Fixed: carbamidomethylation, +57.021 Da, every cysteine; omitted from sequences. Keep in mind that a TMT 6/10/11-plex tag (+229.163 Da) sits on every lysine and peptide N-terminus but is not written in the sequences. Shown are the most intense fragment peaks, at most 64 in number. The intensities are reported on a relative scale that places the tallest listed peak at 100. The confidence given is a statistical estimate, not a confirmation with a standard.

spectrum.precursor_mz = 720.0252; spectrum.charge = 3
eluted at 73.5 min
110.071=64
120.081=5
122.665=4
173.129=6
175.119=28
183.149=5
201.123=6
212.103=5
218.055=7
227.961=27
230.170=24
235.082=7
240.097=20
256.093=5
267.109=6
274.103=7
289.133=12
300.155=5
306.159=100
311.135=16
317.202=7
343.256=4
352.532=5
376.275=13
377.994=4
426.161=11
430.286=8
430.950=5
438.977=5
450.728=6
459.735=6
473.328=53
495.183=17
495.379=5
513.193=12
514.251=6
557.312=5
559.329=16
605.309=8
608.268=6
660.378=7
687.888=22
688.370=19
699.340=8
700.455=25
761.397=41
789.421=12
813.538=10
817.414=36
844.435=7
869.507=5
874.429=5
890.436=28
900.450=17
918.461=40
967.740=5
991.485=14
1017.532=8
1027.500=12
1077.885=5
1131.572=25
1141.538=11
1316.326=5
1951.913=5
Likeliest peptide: SLEEETVNHEGVLADMR
Estimated probability: 0.99
Molecular formula: C87[13C]4H149N24[15N]O33S; Error: -1.7 ppm; Backbone bonds with an ion: 13 of 16; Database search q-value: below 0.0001; Measured neutral mass: 2157.054 Da; Residues whose order the peaks leave open: G11-V12, L13-D15
Explained peaks: 110.071 -> immonium H, 173.129 -> internal-TV-CO, 175.119 -> y(1), 201.123 -> internal-TV, 230.170 -> intact tag, 267.109 -> internal-HE, 289.133 -> y(2)-NH3, 300.155 -> internal-LAD, 306.159 -> y(2), 317.202 -> b(1), 430.286 -> b(2), 514.251 -> y(9)^2, 559.329 -> b(3), 605.309 -> y(5), 660.378 -> a(4), 688.370 -> b(4), 699.340 -> b(10)^2, 761.397 -> y(7), 789.421 -> a(5), 817.414 -> b(5), 890.436 -> y(8), 900.450 -> b(6)-H2O, 918.461 -> b(6), 1017.532 -> b(7), 1027.500 -> y(9), 1131.572 -> b(8), 1141.538 -> y(10)

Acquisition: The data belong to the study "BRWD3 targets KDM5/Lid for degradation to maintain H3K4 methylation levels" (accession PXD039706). The sample analysed here came from Drosophila melanogaster. Experimental condition: material: embryos; time: 18-24 h after egg laying; extract: anti-HA immunoprecipitation; mixed conditions: BRWD3-HA IP and Oregon-R control IP, 3 replicates each. The proteins were cleaved with trypsin. Instrument: Orbitrap Fusion, HCD.